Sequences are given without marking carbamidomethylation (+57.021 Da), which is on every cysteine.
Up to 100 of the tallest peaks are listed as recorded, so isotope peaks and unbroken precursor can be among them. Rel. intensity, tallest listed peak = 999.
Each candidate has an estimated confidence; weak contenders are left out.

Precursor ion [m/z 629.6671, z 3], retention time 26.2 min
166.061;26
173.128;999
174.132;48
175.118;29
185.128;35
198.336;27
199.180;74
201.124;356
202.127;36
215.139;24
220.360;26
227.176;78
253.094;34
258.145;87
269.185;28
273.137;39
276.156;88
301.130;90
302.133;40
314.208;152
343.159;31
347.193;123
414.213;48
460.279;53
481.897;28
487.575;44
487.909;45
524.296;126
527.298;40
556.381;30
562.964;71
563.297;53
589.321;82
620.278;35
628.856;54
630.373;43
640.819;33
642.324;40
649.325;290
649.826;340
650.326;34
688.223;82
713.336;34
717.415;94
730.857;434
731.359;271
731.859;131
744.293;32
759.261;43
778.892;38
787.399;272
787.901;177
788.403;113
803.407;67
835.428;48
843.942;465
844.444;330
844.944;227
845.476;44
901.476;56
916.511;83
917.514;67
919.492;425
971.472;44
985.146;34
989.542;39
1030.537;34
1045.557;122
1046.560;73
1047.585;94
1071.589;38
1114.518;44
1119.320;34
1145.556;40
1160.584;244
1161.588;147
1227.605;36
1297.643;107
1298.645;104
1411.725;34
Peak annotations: 276.156 is y2; 347.193 is y3; 460.279 is y4; 589.321 is y5; 717.415 is y6; 845.476 is y7; 916.511 is y8; 1045.557 is y9; 1160.584 is y10; 1297.643 is y11; 649.325 is y11++; 730.857 is y12++; 787.399 is y13++; 843.942 is y14++; 562.964 is y14+++; 201.124 is b2; 314.208 is b3; 258.145 is y2-H2O; 778.892 is y13-NH3++; 835.428 is y14-NH3++; 173.128 is a2; 185.128 is int IA; 199.180 is int II-CO; 227.176 is int II; 253.094 is int HD; 273.137 is int YH-CO; 301.130 is int YH; 414.213 is int LYH; 527.298 is int ILYH; 174.132 is a2 13C; 202.127 is b2 13C; 302.133 is int YH 13C; 563.297 is y14+++ 13C; 649.826 is y11++ 13C; 650.326 is y11++ 13C2; 731.359 is y12++ 13C; 731.859 is y12++ 13C2; 787.901 is y13++ 13C; 788.403 is y13++ 13C2; 844.444 is y14++ 13C; 844.944 is y14++ 13C2; 917.514 is y8 13C; 1046.560 is y9 13C; 1161.588 is y10 13C; 1298.645 is y11 13C
Putative peptide: SIILYHDEAQKEIAEK, 0.99
Chemical formula: C84H135N21O28; Intensity explained: 79%; Backbone bonds with an ion: 13 of 15; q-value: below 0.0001; Species: Flavobacterium johnsoniae; Measured neutral mass: 1885.979 Da

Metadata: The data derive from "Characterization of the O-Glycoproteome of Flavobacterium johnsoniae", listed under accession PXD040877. Taxonomy: Flavobacterium johnsoniae UW101. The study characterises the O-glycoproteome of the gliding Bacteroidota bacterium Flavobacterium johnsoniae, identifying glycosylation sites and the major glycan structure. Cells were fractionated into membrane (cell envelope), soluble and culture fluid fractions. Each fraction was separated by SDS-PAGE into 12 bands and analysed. The sample: strain: UW101; extract: SDS-PAGE gel bands, trypsin digest. Enzyme used for proteolysis: trypsin. These spectra were measured on Orbitrap Fusion Lumos.